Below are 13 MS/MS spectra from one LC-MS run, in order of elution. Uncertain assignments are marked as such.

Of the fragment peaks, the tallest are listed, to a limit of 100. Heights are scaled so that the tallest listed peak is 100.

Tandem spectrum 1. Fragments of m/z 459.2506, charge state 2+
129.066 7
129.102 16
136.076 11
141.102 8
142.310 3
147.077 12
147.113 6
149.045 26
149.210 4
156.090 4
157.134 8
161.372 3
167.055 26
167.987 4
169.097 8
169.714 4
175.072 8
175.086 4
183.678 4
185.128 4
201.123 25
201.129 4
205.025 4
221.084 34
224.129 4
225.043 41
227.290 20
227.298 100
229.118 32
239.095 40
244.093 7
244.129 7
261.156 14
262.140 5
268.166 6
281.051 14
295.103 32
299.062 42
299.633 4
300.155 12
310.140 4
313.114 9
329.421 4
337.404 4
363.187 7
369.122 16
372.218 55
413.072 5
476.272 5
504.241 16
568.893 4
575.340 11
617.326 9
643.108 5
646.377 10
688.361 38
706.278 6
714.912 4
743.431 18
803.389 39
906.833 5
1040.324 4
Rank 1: SSPAVITDK - near certain, 99%
PTMs: none; Theoretical neutral mass: 916.4866 Da; Mass error: +0.1 ppm; Precursor neutral mass: 916.487 Da; Specificity: one end was not made by the enzyme
Fragment ions: 129.102 -> y1-H2O, 147.077 -> a2, 147.113 -> y1, 175.072 -> b2, 244.129 -> a3, 262.140 -> y2, 363.187 -> y3, 372.218 -> y7^2+, 476.272 -> y4, 575.340 -> y5, 646.377 -> y6, 743.431 -> y7

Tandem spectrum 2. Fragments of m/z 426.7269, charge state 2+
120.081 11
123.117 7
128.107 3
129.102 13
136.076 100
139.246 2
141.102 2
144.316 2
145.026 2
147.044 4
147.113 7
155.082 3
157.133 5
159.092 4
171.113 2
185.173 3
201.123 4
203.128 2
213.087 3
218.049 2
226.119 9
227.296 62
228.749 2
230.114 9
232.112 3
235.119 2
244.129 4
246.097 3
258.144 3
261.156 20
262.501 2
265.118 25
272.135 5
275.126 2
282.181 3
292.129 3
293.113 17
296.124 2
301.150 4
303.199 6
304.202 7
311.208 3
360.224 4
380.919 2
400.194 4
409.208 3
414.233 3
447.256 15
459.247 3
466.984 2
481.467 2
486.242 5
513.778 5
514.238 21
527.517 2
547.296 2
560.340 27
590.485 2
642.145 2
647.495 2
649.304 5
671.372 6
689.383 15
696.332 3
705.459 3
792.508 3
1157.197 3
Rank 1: YEIVSNK - very likely, 95%
PTMs: none; Theoretical neutral mass: 851.4389 Da; Mass error: +0.4 ppm; Precursor neutral mass: 851.439 Da; Specificity: one end was not made by the enzyme
Fragment ions: 129.102 -> y1-H2O, 136.076 -> immonium Y, 147.113 -> y1, 244.129 -> y2-NH3, 261.156 -> y2, 265.118 -> a2, 293.113 -> b2, 301.150 -> int(VSN), 414.233 -> int(IVSN), 447.256 -> y4, 560.340 -> y5, 671.372 -> y6-H2O, 689.383 -> y6

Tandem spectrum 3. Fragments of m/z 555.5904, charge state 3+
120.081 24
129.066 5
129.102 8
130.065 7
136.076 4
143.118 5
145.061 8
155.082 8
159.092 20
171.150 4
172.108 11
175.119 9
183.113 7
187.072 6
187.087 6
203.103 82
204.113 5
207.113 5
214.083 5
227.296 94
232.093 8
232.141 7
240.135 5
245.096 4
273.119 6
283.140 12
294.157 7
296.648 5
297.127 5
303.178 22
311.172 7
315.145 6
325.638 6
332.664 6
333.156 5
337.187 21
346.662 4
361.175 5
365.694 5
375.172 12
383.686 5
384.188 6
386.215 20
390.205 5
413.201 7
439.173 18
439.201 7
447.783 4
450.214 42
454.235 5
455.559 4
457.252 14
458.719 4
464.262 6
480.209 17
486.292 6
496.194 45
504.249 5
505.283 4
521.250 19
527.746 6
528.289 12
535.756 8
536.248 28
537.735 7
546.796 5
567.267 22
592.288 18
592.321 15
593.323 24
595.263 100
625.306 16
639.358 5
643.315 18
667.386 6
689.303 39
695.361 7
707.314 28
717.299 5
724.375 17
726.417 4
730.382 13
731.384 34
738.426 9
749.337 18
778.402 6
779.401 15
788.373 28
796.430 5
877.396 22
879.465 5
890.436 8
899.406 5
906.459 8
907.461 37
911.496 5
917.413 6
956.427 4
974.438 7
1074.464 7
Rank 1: DWHGVPGQVD[Dehydrated]AAM[Oxidation]AGR - very likely, 90%
PTMs: dehydration on D10 and oxidation on M13; Theoretical neutral mass: 1663.7525 Da; Mass error: -1.9 ppm; Precursor neutral mass: 1663.749 Da
Fragment ions: 159.092 -> immonium W, 175.119 -> y1, 232.141 -> y2, 283.140 -> int(PGQ), 294.157 -> int(HGV), 296.648 -> y6^2+, 303.178 -> y3, 311.172 -> int(GVPG), 346.662 -> b6^2+, 375.172 -> b7^2+, 386.215 -> y4-CH4SO, 439.173 -> b3, 439.201 -> b8^2+, 450.214 -> y4, 457.252 -> y5-CH4SO, 458.719 -> y9^2+, 496.194 -> b4, 521.250 -> y5, 528.289 -> y6-CH4SO, 535.756 -> y11^2+, 567.267 -> a5, 592.288 -> y6, 595.263 -> b5, 625.306 -> y7-CH4SO, 689.303 -> y7, 724.375 -> y8-CH4SO, 749.337 -> b7, 788.373 -> y8, 877.396 -> b8, 899.406 -> y9-NH3, 956.427 -> y10-NH3

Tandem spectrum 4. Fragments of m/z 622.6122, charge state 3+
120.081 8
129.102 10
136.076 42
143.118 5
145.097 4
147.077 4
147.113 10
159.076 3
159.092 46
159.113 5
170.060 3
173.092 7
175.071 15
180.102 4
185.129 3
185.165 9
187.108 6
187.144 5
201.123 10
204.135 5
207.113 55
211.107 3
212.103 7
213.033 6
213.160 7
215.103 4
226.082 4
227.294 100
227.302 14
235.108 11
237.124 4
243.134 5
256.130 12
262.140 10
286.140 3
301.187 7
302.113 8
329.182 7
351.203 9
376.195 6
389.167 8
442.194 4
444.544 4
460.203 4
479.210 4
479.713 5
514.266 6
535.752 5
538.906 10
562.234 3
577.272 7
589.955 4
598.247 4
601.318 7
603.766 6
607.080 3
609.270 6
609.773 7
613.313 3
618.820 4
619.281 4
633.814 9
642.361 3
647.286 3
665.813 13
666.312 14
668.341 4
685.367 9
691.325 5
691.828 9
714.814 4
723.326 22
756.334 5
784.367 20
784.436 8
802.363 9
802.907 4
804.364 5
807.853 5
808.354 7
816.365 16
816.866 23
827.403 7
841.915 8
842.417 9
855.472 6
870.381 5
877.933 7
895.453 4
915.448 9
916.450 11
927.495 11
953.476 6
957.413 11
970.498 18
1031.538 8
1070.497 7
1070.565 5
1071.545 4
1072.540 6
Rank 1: AYWDIM[Oxidation]ISNHQN[Deamidated]SNR - likely, 65%; else AYWDIM[Oxidation]ISNHQ[Deamidated]NSNR - long shot, 30%
The site of the modification is ambiguous.
Precursor neutral mass: 1864.815 Da
Fragment ions, assuming the first: 136.076 -> immonium Y, 159.092 -> immonium W, 207.113 -> a2, 235.108 -> b2, 376.195 -> y3, 479.210 -> y8^2+, 535.752 -> y9^2+, 562.234 -> int(WDIM[Oxidation]), 577.272 -> y10-CH4SO^2+, 609.270 -> y10^2+, 609.773 -> y10^2+ iso1, 619.281 -> y5, 633.814 -> y11-CH4SO^2+, 665.813 -> y11^2+, 666.312 -> y11^2+ iso1, 691.325 -> y12-CH4SO^2+, 714.814 -> y12-NH3^2+, 723.326 -> y12^2+, 756.334 -> y6, 784.367 -> y13-CH4SO^2+, 807.853 -> y13-NH3^2+, 808.354 -> y13-NH3^2+ iso1, 816.365 -> y13^2+, 816.866 -> y13^2+ iso1, 870.381 -> y7, 957.413 -> y8, 1070.497 -> y9

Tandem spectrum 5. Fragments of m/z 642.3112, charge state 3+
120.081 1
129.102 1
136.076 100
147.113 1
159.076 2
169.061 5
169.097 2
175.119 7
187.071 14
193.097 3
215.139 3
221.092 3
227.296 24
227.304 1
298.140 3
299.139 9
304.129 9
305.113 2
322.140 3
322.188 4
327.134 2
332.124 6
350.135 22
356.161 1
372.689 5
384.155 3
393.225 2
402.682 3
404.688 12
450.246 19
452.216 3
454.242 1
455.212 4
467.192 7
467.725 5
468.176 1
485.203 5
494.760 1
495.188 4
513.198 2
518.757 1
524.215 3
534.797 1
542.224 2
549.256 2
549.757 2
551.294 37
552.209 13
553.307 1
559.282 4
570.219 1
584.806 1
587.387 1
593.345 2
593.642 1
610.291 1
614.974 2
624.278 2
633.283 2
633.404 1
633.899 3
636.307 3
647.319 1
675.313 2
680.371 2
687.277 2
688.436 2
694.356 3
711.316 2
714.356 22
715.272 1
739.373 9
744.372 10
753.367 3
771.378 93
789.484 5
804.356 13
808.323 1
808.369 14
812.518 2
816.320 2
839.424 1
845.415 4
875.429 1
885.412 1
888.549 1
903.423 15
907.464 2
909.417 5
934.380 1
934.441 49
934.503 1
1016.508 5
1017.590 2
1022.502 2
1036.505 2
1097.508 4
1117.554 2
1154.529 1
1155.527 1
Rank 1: M[Oxidation]REIEEVLTPEM[Dioxidation]LMR - long shot, 25%; else M[Oxidation]REIEEVLTPEMLM[Dioxidation]R - long shot, 15%; else another sequence or form - toss-up, 60%
The site of the modification is ambiguous.
Precursor neutral mass: 1923.912 Da
Fragment ions, assuming the first: 175.119 -> y1, 356.161 -> y5^2+, 402.682 -> b6^2+, 404.688 -> y6^2+, 452.216 -> b7^2+, 455.212 -> y7^2+, 559.282 -> b9^2+, 636.307 -> precursor-H2O^3+, 647.319 -> a5, 675.313 -> b5, 711.316 -> y5, 804.356 -> b6, 808.369 -> y6, 839.424 -> b7-CH4SO, 875.429 -> a7, 885.412 -> b7-H2O, 903.423 -> b7, 909.417 -> y7, 1016.508 -> b8, 1022.502 -> y8, 1117.554 -> b9

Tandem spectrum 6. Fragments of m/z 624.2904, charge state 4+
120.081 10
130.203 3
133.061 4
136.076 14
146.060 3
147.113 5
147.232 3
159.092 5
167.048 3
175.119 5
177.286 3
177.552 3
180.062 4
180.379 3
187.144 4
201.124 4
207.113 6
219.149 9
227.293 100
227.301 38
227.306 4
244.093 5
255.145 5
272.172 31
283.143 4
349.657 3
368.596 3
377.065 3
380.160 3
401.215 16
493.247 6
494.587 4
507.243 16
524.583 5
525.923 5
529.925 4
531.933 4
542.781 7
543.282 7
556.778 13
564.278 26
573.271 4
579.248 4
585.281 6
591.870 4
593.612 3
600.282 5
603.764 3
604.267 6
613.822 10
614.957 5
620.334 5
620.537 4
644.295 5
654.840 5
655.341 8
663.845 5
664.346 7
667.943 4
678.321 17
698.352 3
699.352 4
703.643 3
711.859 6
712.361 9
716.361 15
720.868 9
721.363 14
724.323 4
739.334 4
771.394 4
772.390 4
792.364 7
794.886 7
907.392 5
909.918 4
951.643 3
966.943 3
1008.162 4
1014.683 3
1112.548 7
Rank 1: DQTIRFDHVITNM[Oxidation]N[Deamidated]NNYEPR - likely, 80%; else DQTIRFDHVITN[Deamidated]M[Oxidation]NNNYEPR - long shot, 10%; else DQTIRFDHVITNM[Oxidation]NN[Deamidated]NYEPR - long shot, 5%
The site of the modification is ambiguous.
Precursor neutral mass: 2493.132 Da
Fragment ions, assuming the first: 120.081 -> immonium F, 136.076 -> immonium Y, 175.119 -> y1, 244.093 -> b2, 255.145 -> y2-NH3, 272.172 -> y2, 401.215 -> y3, 507.243 -> b8^2+, 529.925 -> b13^3+, 556.778 -> b9^2+, 564.278 -> y4, 644.295 -> b16^3+, 654.840 -> b11-H2O^2+, 663.845 -> b11^2+, 664.346 -> b11^2+ iso1, 678.321 -> y5, 711.859 -> b12-H2O^2+, 712.361 -> b12-H2O^2+ iso1, 720.868 -> b12^2+, 721.363 -> b12^2+ iso1, 792.364 -> y6, 907.392 -> y7, 1112.548 -> b9

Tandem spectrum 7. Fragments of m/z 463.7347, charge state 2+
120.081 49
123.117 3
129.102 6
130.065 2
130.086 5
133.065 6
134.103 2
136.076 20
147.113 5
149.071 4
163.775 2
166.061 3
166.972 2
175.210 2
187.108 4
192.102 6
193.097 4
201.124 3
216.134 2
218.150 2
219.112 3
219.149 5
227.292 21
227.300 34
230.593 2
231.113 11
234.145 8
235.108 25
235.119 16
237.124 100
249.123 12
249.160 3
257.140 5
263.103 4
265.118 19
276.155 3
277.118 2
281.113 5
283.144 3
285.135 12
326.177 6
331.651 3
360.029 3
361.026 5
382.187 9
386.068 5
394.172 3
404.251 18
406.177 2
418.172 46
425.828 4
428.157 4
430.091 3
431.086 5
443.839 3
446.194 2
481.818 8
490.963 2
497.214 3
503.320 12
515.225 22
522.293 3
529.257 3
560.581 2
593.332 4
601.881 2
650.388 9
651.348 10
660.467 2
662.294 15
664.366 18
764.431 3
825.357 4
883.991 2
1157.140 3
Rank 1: DFAAFVEK - likely, 75%; else another sequence or form - long shot, 25%
Precursor neutral mass: 925.455 Da
Fragment ions: 120.081 -> immonium F, 129.102 -> y1-H2O, 130.086 -> y1-NH3, 147.113 -> y1, 235.108 -> a2, 263.103 -> b2, 276.155 -> y2, 522.293 -> y4, 593.332 -> y5, 664.366 -> y6

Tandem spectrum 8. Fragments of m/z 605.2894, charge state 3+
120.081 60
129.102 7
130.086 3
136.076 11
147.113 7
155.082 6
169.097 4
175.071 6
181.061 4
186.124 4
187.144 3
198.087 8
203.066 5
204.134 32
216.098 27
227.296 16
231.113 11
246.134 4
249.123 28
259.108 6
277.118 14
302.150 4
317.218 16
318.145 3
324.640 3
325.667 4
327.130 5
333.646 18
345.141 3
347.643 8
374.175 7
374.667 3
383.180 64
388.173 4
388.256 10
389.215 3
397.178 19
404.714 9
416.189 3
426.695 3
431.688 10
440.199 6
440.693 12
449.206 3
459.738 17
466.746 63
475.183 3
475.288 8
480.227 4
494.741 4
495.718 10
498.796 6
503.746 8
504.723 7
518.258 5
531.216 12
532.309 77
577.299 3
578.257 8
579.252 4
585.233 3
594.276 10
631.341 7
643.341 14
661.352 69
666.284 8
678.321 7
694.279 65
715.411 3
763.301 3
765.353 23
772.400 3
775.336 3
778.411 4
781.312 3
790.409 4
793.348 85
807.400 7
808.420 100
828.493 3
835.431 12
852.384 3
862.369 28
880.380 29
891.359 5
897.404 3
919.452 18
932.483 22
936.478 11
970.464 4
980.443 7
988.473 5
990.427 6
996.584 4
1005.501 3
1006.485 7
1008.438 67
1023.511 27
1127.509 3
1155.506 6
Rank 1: DSGRDYVAQFEASALGK - very likely, 90%
PTMs: none; Theoretical neutral mass: 1812.8642 Da; Mass error: -9.8 ppm; Precursor neutral mass: 1812.846 Da
Fragment ions: 120.081 -> immonium F, 129.102 -> y1-H2O, 130.086 -> y1-NH3, 136.076 -> immonium Y, 147.113 -> y1, 175.071 -> a2, 186.124 -> y2-H2O, 203.066 -> b2, 204.134 -> y2, 317.218 -> y3, 347.643 -> b6^2+, 388.173 -> b7-H2O^2+, 388.256 -> y4, 397.178 -> b7^2+, 416.189 -> b4, 449.206 -> int(DYVA), 466.746 -> y9-H2O^2+, 475.288 -> y5, 531.216 -> b5, 666.284 -> a6, 694.279 -> b6, 765.353 -> a7, 775.336 -> b7-H2O, 793.348 -> b7, 932.483 -> y9-H2O

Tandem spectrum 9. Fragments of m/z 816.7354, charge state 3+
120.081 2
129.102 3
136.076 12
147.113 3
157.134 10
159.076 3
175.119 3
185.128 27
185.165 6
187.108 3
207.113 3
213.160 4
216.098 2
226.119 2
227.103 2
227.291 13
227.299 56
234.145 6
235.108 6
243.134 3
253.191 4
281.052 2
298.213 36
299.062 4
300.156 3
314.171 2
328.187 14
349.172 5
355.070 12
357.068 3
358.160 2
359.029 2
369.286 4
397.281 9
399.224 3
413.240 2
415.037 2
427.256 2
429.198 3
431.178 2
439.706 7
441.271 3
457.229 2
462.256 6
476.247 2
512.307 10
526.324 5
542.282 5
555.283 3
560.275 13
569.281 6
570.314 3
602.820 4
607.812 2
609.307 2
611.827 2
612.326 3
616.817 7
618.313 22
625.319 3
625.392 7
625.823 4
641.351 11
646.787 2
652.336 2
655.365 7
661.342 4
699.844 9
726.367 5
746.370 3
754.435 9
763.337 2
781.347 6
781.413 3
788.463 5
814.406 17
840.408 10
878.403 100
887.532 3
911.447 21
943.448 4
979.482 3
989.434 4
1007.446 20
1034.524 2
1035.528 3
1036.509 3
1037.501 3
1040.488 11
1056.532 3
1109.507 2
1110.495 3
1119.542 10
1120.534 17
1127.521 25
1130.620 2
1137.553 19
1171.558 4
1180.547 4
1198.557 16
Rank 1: GSVLSREYSGTIASEANTYLN[Deamidated]SK - near certain, 99%
PTMs: deamidation on N21; Theoretical neutral mass: 2447.1816 Da; Mass error: +1.1 ppm; Precursor neutral mass: 2447.184 Da
Fragment ions: 129.102 -> y1-H2O, 136.076 -> immonium Y, 147.113 -> y1, 226.119 -> b3-H2O, 234.145 -> y2, 349.172 -> y3, 462.256 -> y4, 560.275 -> b11-H2O^2+, 569.281 -> b11^2+, 616.817 -> b12-H2O^2+, 625.319 -> y5, 625.823 -> b12^2+, 652.336 -> b13-H2O^2+, 661.342 -> b13^2+, 726.367 -> y6, 840.408 -> y7, 911.447 -> y8, 979.482 -> b9, 1036.509 -> b10, 1040.488 -> y9, 1109.507 -> y10-H2O, 1110.495 -> y10-NH3, 1119.542 -> b11-H2O, 1120.534 -> b11-NH3, 1127.521 -> y10, 1137.553 -> b11, 1180.547 -> y11-H2O, 1198.557 -> y11

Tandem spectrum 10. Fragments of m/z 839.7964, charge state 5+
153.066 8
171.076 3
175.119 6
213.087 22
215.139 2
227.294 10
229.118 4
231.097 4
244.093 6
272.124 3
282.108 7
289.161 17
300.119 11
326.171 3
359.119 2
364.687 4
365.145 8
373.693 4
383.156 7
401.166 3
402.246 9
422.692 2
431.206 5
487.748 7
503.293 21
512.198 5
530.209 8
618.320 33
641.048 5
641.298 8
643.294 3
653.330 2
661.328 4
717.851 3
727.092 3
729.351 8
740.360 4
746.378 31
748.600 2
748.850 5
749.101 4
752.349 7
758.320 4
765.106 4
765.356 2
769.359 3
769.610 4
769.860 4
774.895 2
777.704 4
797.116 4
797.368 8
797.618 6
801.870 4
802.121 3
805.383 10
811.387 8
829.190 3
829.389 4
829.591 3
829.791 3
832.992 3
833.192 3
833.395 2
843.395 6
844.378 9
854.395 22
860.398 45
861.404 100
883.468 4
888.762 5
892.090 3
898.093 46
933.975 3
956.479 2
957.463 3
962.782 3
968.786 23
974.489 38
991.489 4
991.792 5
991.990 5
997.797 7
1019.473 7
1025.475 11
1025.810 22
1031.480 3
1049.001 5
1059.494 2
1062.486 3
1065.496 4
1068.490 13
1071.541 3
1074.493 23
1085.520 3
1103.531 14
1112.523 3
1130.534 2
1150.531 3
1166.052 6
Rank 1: EQGLRDIASTPHELYRN[Deamidated]DYATM[Oxidation]LPDSTEIDQDTINR - very likely, 95%
PTMs: deamidation on N17 and oxidation on M22; Theoretical neutral mass: 4193.9448 Da; Mass error: +0.2 ppm; Precursor neutral mass: 4193.946 Da
Fragment ions: 175.119 -> y1, 213.087 -> int(PD), 215.139 -> int(TI), 229.118 -> int(DI), 231.097 -> int(TE), 244.093 -> int(DQ), 282.108 -> int(PDS-H2O), 289.161 -> y2, 300.119 -> int(PDS), 326.171 -> int(LPD), 359.119 -> int(DQD), 364.687 -> y6-H2O^2+, 373.693 -> y6^2+, 401.166 -> int(PDST), 402.246 -> y3, 422.692 -> y7-NH3^2+, 431.206 -> y7^2+, 487.748 -> y8^2+, 503.293 -> y4, 530.209 -> int(PDSTE), 618.320 -> y5, 643.294 -> int(PDSTEI), 653.330 -> b12^2+, 661.328 -> b17^3+, 717.851 -> b13^2+, 729.351 -> y6-NH3, 746.378 -> y6, 752.349 -> y13^2+, 777.704 -> b20^3+, 811.387 -> b21^3+, 843.395 -> y7-H2O, 844.378 -> y7-NH3, 860.398 -> b22^3+, 861.404 -> y7, 883.468 -> b8, 898.093 -> b23^3+, 933.975 -> b16^2+, 956.479 -> y8-H2O, 957.463 -> y8-NH3, 968.786 -> b25^3+, 974.489 -> y8, 991.489 -> b17^2+, 991.990 -> b17^2+ iso1, 997.797 -> b26^3+, 1031.480 -> b27^3+, 1049.001 -> b18^2+, 1071.541 -> b10, 1074.493 -> b28^3+, 1085.520 -> y9-H2O, 1103.531 -> y9, 1130.534 -> b19^2+, 1150.531 -> b30^3+, 1166.052 -> b20^2+

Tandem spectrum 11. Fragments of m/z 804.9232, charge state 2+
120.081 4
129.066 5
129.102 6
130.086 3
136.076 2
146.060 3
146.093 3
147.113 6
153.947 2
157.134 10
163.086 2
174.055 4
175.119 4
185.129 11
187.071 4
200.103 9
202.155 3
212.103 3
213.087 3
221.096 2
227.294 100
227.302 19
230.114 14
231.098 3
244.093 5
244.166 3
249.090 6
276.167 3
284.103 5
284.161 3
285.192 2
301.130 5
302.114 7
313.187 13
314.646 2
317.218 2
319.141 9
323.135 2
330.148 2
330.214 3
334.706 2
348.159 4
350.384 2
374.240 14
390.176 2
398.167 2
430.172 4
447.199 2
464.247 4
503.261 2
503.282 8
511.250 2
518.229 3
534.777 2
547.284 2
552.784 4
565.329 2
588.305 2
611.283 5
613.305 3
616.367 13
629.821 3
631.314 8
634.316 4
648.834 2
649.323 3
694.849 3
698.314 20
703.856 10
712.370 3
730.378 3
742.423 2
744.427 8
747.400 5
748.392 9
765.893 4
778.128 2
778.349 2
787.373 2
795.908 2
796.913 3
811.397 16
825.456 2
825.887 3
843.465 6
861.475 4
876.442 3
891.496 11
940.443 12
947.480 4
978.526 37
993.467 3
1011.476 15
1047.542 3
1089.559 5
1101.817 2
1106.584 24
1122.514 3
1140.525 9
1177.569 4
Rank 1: IAQW[Trp->Kynurenin]QSFQLEGGLK - very likely, 90%
PTMs: oxidation to kynurenine on W4; Theoretical neutral mass: 1607.8308 Da; Mass error: +0.7 ppm; Precursor neutral mass: 1607.832 Da
Fragment ions: 120.081 -> immonium F, 129.102 -> y1-H2O, 130.086 -> y1-NH3, 147.113 -> y1, 157.134 -> a2, 185.129 -> b2, 244.093 -> int(EGG), 285.192 -> a3, 313.187 -> b3, 317.218 -> y3, 374.240 -> y4, 390.176 -> int(AQW[Trp->Kynurenin]), 447.199 -> int(QW[Trp->Kynurenin]Q), 503.261 -> b4, 503.282 -> y5, 613.305 -> b5-H2O, 616.367 -> y6, 631.314 -> b5, 648.834 -> y11^2+, 703.856 -> y12-H2O^2+, 744.427 -> y7, 891.496 -> y8, 978.526 -> y9, 1089.559 -> y10-NH3

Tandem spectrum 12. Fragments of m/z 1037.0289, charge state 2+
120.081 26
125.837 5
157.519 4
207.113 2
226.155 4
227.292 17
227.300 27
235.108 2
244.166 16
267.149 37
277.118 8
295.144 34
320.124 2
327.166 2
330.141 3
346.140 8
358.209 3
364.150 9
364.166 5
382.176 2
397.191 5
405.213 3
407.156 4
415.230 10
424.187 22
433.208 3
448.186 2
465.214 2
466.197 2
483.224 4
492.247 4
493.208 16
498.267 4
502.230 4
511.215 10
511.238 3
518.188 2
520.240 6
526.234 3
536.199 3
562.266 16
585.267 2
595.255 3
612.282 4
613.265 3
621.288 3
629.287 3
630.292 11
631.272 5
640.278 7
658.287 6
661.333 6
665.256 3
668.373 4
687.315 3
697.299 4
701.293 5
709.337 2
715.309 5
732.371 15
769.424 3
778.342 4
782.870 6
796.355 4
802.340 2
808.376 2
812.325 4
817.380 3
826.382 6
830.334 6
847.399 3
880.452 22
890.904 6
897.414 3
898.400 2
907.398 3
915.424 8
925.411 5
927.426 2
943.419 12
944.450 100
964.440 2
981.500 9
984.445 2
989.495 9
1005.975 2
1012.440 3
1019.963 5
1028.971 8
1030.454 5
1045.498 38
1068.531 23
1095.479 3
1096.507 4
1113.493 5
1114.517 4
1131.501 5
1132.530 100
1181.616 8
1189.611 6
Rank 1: no confident match
Precursor neutral mass: 2072.043 Da

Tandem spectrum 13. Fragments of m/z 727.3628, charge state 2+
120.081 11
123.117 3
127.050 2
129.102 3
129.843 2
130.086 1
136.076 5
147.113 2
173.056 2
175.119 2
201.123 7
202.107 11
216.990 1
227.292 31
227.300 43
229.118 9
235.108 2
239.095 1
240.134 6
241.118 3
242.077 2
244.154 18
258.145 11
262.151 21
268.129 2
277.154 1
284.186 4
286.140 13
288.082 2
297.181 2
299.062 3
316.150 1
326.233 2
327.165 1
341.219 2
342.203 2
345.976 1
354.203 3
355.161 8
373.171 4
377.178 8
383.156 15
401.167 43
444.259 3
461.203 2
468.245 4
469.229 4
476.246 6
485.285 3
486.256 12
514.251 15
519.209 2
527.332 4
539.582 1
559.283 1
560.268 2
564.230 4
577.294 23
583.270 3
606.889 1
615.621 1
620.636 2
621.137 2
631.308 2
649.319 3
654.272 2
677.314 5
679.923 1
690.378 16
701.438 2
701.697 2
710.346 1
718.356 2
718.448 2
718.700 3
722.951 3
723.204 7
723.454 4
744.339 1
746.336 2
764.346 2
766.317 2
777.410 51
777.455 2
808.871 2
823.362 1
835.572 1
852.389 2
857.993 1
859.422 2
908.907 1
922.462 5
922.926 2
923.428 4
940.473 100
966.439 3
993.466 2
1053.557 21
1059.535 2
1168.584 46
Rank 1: N[Deamidated]GIDIYSLTVDSR - near certain, 99%
PTMs: deamidation on N1; Theoretical neutral mass: 1452.7096 Da; Mass error: +1.0 ppm; Precursor neutral mass: 1452.711 Da
Fragment ions: 136.076 -> immonium Y, 173.056 -> b2, 175.119 -> y1, 201.123 -> int(SL), 229.118 -> int(ID), 258.145 -> a3, 262.151 -> y2, 268.129 -> b3-H2O, 277.154 -> int(IY), 286.140 -> b3, 316.150 -> int(TVD), 342.203 -> int(IDI), 373.171 -> a4, 377.178 -> y3, 383.156 -> b4-H2O, 401.167 -> b4, 476.246 -> y4, 486.256 -> a5, 514.251 -> b5, 559.283 -> y5-H2O, 560.268 -> y5-NH3, 577.294 -> y5, 649.319 -> a6, 677.314 -> b6, 690.378 -> y6, 718.356 -> precursor-H2O^2+, 746.336 -> b7-H2O, 764.346 -> b7, 777.410 -> y7, 859.422 -> b8-H2O, 922.462 -> y8-H2O, 940.473 -> y8, 1053.557 -> y9, 1059.535 -> b10-H2O, 1168.584 -> y10

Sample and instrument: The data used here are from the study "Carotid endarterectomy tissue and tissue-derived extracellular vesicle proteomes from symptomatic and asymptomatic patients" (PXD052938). The biological source of the sample is Homo sapiens. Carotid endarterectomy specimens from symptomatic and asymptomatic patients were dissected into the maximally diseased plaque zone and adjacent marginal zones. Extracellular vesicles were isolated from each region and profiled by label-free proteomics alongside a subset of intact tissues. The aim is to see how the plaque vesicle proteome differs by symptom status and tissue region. The digestion used trypsin. Spectra were recorded on Orbitrap Exploris 480 using HCD fragmentation.